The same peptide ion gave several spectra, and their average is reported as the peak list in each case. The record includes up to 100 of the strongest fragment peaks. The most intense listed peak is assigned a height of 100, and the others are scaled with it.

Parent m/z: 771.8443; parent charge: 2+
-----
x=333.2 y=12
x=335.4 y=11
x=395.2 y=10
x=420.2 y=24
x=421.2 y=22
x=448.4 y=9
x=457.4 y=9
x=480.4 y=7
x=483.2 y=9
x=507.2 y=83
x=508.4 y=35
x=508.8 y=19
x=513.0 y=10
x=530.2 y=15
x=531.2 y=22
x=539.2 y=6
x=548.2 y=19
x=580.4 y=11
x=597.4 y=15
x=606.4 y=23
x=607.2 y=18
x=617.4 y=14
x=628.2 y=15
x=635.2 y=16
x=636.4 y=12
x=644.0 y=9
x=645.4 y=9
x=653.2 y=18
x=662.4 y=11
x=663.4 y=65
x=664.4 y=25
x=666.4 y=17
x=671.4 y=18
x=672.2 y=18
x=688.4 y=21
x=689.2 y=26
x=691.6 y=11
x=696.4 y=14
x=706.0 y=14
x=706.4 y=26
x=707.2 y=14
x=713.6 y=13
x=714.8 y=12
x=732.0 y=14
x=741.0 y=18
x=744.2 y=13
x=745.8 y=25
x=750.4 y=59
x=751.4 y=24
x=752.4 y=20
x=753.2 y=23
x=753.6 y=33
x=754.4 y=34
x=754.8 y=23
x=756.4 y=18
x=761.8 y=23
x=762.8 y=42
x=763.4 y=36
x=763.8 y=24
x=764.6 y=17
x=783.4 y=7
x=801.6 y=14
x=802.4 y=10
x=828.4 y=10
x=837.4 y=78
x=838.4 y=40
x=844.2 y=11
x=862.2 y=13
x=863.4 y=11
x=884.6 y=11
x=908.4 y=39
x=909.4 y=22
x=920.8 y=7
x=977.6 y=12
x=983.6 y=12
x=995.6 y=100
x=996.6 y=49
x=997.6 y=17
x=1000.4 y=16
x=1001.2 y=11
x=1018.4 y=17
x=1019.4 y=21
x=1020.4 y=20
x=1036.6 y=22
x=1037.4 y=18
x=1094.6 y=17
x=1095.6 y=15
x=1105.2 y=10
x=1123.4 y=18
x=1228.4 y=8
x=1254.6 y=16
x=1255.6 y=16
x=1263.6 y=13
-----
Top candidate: NSSC[Carbamidomethyl]VSASSGVSSASR
Probability: 99%
Modified residues: carbamidomethylation on C4; Theoretical neutral mass: 1541.6740 Da; Intensity explained: 54%
What each peak is:
- y11, 995.6
- y5, 507.2
- y9, 837.4
- y7, 663.4
- y8, 750.4
- y11 isotope, 996.6
- prec-H2O++, 762.8
- y9 isotope, 838.4
- y10, 908.4
- y5 isotope, 508.4
- b7, 706.4
- b7-NH3, 689.2
- y7 isotope, 664.4
- y8 isotope, 751.4
- y4, 420.2
- y6, 606.4
- b11, 1036.6
- y10 isotope, 909.4
- b5-NH3, 531.2
- b7-H2O, 688.4
- b11-NH3, 1019.4
- b5, 548.2
- b12, 1123.4
- b11 isotope, 1037.4
- y12, 1094.6
- b11-H2O, 1018.4
- y13, 1254.6
- b6, 635.2
- y12 isotope, 1095.6
- b5-H2O, 530.2
- b6-H2O, 617.4
- b14-H2O, 1263.6
- y3, 333.2
- y7-H2O, 645.4

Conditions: The material is from Danio rerio. Peptides were fragmented with CID. Fragment m/z values are accurate only to about 0.5.